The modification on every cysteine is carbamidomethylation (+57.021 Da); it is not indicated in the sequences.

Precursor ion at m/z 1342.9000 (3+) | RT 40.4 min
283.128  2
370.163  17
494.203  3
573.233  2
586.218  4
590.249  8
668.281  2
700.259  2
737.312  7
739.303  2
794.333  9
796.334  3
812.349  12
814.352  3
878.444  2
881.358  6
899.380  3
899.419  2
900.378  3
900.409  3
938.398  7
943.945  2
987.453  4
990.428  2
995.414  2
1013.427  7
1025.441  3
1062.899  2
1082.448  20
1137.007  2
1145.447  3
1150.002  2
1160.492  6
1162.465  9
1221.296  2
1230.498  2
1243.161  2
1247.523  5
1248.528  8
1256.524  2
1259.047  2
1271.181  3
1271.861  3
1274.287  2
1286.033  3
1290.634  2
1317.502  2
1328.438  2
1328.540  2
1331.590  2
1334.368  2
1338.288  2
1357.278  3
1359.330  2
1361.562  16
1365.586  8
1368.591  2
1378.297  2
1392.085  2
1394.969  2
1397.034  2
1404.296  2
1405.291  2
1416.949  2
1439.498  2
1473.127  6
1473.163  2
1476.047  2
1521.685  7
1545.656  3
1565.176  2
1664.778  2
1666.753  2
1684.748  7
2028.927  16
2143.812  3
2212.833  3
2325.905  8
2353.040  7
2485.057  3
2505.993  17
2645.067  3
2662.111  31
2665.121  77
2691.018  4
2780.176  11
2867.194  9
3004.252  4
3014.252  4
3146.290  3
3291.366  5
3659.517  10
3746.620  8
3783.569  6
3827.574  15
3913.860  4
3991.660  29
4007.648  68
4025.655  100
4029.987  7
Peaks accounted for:
y2 283.128
y3 370.163
y5 590.249
y6 737.312
y7 794.333
b7 812.349
y8 881.358
b8 899.380
y16 2+ 899.419
b8 isotope 900.378
y9 938.398
b9-H2O 995.414
b9 1013.427
y10 1025.441
y11 1082.448
b10 1160.492
b11-NH3 1230.498
b11 1247.523
b11 isotope 1248.528
y22 2+ 1256.524
b12 1361.562
y13 1365.586
b25 2+ 1473.127
y14 1521.685
b28-NH3 2+ 1565.176
y15-H2O 1666.753
y15 1684.748
y19 2028.927
b20-NH3 2212.833
b21-NH3 2325.905
b22 2505.993
b23-NH3 2645.067
b23 2662.111
y25 2780.176
y26 2867.194
y27 3014.252
b28 3146.290
b35-H2O 3827.574
Plausible peptides: {"NFCYGGISNFSNPGCCYGSSLYRPWGSGSGFGYSTY": 0.99}
Molecular formula: C179H240N46O56S3 | Calculated mass: 4025.6508 Da | Precursor error: +6.8 ppm | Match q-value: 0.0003

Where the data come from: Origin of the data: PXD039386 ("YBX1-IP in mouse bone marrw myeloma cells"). Material from Mus musculus was analysed. Sample details: material: bone marrow myeloma cells; treatment: immunoprecipitation with anti-YBX1 antibody; extract: YBX1 immunoprecipitate, in-gel trypsin digest. Digestion of the proteins employed trypsin. MS2 spectra: CID, acquired on Q Exactive HF.